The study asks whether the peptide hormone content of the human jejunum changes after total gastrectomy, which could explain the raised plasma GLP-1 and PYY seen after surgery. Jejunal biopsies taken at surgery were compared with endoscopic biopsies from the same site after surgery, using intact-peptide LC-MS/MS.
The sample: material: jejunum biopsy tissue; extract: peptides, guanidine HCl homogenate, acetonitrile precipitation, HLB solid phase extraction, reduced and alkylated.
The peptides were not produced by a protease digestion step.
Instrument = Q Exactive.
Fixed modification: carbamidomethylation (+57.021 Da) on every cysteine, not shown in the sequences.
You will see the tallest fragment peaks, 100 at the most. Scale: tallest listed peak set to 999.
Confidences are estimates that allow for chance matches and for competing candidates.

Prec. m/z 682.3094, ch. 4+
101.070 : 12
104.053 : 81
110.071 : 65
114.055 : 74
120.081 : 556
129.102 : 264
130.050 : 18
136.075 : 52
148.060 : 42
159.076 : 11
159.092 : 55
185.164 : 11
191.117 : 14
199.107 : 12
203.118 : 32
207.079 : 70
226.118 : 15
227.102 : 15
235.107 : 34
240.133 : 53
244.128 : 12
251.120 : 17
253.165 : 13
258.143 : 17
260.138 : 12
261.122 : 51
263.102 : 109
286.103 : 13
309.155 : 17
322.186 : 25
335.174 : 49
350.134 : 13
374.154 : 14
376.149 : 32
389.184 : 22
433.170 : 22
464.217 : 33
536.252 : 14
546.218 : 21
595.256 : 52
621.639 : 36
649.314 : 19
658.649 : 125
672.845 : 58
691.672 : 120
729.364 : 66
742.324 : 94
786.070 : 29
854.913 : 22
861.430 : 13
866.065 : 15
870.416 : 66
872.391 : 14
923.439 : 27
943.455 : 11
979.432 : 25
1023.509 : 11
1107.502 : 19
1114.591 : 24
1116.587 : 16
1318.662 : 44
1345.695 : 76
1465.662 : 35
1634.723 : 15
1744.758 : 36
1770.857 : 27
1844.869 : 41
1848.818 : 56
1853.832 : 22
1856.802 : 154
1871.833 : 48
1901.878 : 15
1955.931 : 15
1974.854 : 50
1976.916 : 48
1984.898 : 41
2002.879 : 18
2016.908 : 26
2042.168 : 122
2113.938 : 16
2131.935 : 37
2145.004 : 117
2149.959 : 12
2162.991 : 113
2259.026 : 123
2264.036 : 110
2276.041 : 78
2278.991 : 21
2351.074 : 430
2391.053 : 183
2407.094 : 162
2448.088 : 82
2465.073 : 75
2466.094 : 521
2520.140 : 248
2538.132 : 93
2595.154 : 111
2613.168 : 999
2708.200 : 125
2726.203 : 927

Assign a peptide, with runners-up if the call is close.
[Acetyl]-AFDSTWKVDRSENYDKFMEKMG
Match probability: 99%

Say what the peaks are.
imm M at 104.053, b1 at 114.055, imm F at 120.081, imm Y at 136.075, imm W at 159.092, y2 at 207.079, FD-CO internal at 235.107, EK-H2O internal at 240.133, DK internal at 244.128, EK internal at 258.143, b2 at 261.122, FD internal at 263.102, y3 at 335.174, FDS internal at 350.134, b3 at 376.149, MEK internal at 389.184, y4 at 464.217, KFME internal at 536.252, b5-H2O at 546.218, y5 at 595.256, y6 at 742.324, y7 at 870.416, y13 at 1634.723, y15 at 1848.818, b15 at 1856.802, y16 at 1976.916, b16 at 1984.898, b17-H2O at 2113.938, y17 at 2162.991, y18 at 2264.036, y19 at 2351.074, y20-H2O at 2448.088, y20 at 2466.094, b20 at 2520.140, y21-H2O at 2595.154, y21 at 2613.168, parent at 2726.203

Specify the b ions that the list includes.
b1, b2, b3, b15, b16 and b20.

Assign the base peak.
At m/z 2613.168 the ion is y21, which denotes the last 21 residues (FDSTWKVDRSENYDKFMEKMG), charge 1+.

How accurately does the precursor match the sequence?
Compared with the calculated m/z (682.3111), the error amounts to -2.5 ppm.